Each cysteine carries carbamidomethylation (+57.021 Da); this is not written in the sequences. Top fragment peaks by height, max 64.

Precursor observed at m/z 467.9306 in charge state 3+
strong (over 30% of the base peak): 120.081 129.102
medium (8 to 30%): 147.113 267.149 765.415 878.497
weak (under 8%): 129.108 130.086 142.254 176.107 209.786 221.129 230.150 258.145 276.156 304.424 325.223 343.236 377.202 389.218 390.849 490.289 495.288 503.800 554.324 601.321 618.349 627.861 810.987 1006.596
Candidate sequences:
1. FFTKLFQLTEK, probability 0.99
PTMs: none | Precursor error: -0.3 ppm | Matched intensity: 94% | Order not shown by the fragments: none
What each peak is: imm F (120.081), y1-H2O (129.102), y1-NH3 (130.086), y1 (147.113), int. TK (230.150), y2-H2O (258.145), a2 (267.149), y2 (276.156), int. TKL-H2O (325.223), int. TKL (343.236), y3 (377.202), int. LFQ (389.218), y4 (490.289), y8-NH3²⁺ (495.288), y8²⁺ (503.800), y9²⁺ (554.324), y5-NH3 (601.321), y5 (618.349), y10²⁺ (627.861), y6 (765.415), y7 (878.497), y8 (1006.596)

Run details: Proteins were digested with trypsin. Precursors were fragmented using HCD; instrument: Orbitrap Exploris 480.